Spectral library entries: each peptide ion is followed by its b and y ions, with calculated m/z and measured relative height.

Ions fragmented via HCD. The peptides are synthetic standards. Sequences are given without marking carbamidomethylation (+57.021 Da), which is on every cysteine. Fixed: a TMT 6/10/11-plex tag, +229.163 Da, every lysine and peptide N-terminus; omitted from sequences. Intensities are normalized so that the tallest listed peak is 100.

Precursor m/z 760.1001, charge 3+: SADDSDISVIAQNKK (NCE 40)
317.202(21) b_1
367.270(4) y_2^2
376.276(44) y_1
388.239(7) b_2
488.321(9) y_4^2
503.266(29) b_3
523.840(8) y_5^2
580.382(6) y_6^2
618.293(44) b_4
705.325(8) b_5
733.534(10) y_2
820.352(100) b_6
847.577(13) y_3
888.517(8) y_12^2
933.436(15) b_7
975.635(14) y_4
1020.468(32) b_8
1046.672(29) y_5
1119.537(13) b_9
1159.756(15) y_6
1232.621(9) b_10
1345.857(6) y_8

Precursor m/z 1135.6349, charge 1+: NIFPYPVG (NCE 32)
272.160(25) y_3
344.213(41) b_1
435.224(4) y_4
457.297(75) b_2
532.277(4) y_5
604.366(100) b_3
679.345(5) y_6
701.418(10) b_4
864.482(28) b_5
1060.603(4) b_7

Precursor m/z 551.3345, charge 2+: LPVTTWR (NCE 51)
175.119(65) y_1
343.254(100) b_1
361.198(13) y_2
440.307(14) b_2
462.246(6) y_3
539.375(18) b_3
563.294(7) y_4
640.423(6) b_4
662.362(3) y_5
759.415(13) y_6

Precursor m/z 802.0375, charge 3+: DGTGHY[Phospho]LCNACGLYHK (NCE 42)
257.171(22) y_2^2
338.703(4) y_3^2
345.197(18) b_1
349.177(100) b_5^2
376.276(91) y_1
402.219(4) b_2
470.692(90) b_6^2
503.266(12) b_3
513.335(66) y_2
527.234(30) b_7^2
560.288(80) b_4
607.249(8) b_8^2
664.271(17) b_9^2
676.398(26) y_3
697.347(39) b_5
699.789(8) b_10^2
789.482(4) y_4
846.503(13) y_5
940.376(7) b_6
1006.534(8) y_6
1077.571(3) y_7
1191.614(4) y_8

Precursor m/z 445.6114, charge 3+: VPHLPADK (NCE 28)
281.674(3) y_3^2
282.179(71) b_3^2
329.239(17) b_1
330.200(100) y_4^2
338.721(18) b_4^2
376.276(11) y_1
386.742(6) y_5^2
387.247(3) b_5^2
422.766(1) b_6^2
426.291(6) b_2
491.303(16) y_2
562.340(18) y_3
563.350(45) b_3
659.393(60) y_4
676.434(22) b_4